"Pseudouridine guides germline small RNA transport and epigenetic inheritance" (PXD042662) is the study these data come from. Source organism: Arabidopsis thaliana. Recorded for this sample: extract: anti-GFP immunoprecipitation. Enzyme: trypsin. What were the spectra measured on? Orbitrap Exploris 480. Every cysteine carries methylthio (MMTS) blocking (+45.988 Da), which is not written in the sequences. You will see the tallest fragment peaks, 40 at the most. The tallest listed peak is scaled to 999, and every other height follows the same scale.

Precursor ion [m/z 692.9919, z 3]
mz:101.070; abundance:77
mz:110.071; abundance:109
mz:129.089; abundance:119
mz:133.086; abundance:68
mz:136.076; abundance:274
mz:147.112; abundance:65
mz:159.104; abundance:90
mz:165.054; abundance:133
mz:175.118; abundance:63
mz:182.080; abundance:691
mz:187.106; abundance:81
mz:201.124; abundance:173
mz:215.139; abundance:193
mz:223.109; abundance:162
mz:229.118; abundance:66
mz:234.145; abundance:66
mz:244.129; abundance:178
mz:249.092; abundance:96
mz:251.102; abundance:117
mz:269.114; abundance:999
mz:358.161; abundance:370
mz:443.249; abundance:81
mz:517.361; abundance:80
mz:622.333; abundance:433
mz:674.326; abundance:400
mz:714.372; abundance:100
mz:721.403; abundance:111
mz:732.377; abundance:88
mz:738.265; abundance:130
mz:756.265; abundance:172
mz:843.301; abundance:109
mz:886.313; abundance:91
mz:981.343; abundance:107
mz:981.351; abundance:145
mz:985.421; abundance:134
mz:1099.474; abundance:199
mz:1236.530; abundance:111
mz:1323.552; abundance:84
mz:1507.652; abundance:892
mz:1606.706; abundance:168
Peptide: LEDIVPSSHNCDVPHVNR
Match confidence: 99%
Modifications: only the fixed ones
Calculated mass: 2075.9517 Da
Mass error: +1.0 ppm
Share of listed intensity explained: 37%
Cleavages seen: 10 of 17
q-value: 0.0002
Order not shown by the fragments: L1-D3, P6-S7, C11-D12, P14-N17
Peak labels: 175.12 y1; 622.33 y5; 721.40 y6; 985.42 y8; 1099.47 y9; 1236.53 y10; 1323.55 y11; 1507.65 y13; 1606.71 y14; 358.16 b3; 215.14 a2; 110.07 imm. H